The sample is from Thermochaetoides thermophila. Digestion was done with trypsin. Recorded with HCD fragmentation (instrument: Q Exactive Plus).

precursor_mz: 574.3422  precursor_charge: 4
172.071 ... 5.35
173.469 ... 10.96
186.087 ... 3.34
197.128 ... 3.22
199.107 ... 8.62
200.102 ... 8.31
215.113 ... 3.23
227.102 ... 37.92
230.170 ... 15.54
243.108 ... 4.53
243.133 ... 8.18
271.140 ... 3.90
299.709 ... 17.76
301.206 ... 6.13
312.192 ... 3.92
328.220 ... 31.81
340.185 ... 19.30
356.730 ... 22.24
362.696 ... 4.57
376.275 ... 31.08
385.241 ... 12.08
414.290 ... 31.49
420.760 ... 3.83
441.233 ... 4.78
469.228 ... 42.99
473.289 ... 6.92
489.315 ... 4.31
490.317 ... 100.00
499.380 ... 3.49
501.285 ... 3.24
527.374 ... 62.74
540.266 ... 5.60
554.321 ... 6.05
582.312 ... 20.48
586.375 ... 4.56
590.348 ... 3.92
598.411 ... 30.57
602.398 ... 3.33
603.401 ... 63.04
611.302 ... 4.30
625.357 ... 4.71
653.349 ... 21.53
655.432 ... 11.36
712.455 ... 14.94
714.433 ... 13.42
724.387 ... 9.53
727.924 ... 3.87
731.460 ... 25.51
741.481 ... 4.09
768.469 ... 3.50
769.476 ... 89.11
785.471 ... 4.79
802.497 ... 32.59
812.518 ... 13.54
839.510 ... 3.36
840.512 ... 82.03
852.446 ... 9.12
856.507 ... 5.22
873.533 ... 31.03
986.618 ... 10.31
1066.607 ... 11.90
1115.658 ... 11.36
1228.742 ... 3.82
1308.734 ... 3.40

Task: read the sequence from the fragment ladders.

The precursor ion at m/z 574.3422 carries charge 4+, so its neutral mass is 2293.340 Da.

y series, C-terminal end first, starting from the mass of water plus a proton (19.018):
y1 376.275: +357.257 = K(+229.16)
y2 490.317: +114.042 = N
y3 603.401: +113.084 = L/I
y4 731.460: +128.059 = Q
y5 802.497: +71.037 = A
y6 873.533: +71.036 = A
y7 986.618: +113.085 = L/I
y8 1115.658: +129.040 = E
y9 1228.742: +113.084 = L/I
Whole peptide (MH+) minus the last y ion: 1065.60 = a stretch that the mass alone does not identify

Reading from the N-terminal end, the b series starts at a proton (1.007):
b1 301.206: +300.199 = A with the terminal +229.16
b2 414.290: +113.084 = L/I
b3 527.374: +113.084 = L/I
b4 598.411: +71.037 = A
b5 655.432: +57.021 = G
b6 712.455: +57.023 = G
b7 769.476: +57.021 = G
b8 840.512: +71.036 = A
b10 1066.607: +226.095 = maybe E + P; order not shown
b12 1308.734: +242.127 = maybe E + L/I; order not shown

Putting the steps together: (tmt)-ALLAGGGA[226.095]LELAAQLNK(tmt). This is not a full sequence. Read L as L or I.

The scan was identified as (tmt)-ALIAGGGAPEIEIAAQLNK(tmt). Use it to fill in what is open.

The gap of 226.095 is PE, calculated 226.095.
Total: 2293.341 Da calculated, 2293.340 Da from the precursor.

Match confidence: 0.99
Assignments: [(490.317, "y2"), (769.476, "b7"), (840.512, "b8"), (603.401, "y3"), (527.374, "b3"), (469.228, "internal-PEIE"), (227.102, "internal-PE"), (802.497, "y5"), (414.290, "b2"), (376.275, "y1"), (873.533, "y6"), (598.411, "b4"), (731.460, "y4"), (653.349, "internal-PEIEIA"), (582.312, "internal-PEIEI"), (340.185, "internal-PEI"), (230.170, "cleaved tag"), (712.455, "b6"), (812.518, "a8"), (714.433, "y4-NH3"), (1066.607, "b10"), (1115.658, "y8"), (655.432, "b5"), (986.618, "y7"), (199.107, "internal-PE-CO"), (200.102, "internal-AQ"), (243.133, "internal-EI"), (473.289, "y2-NH3"), (301.206, "b1"), (172.071, "internal-GGG"), (856.507, "y6-NH3"), (785.471, "y5-NH3"), (586.375, "y3-NH3"), (243.108, "internal-AGGG"), (741.481, "a7"), (271.140, "internal-AAQ"), (727.924, "y11^2+"), (1228.742, "y9"), (499.380, "a3"), (1308.734, "b12"), (186.087, "internal-AGG")]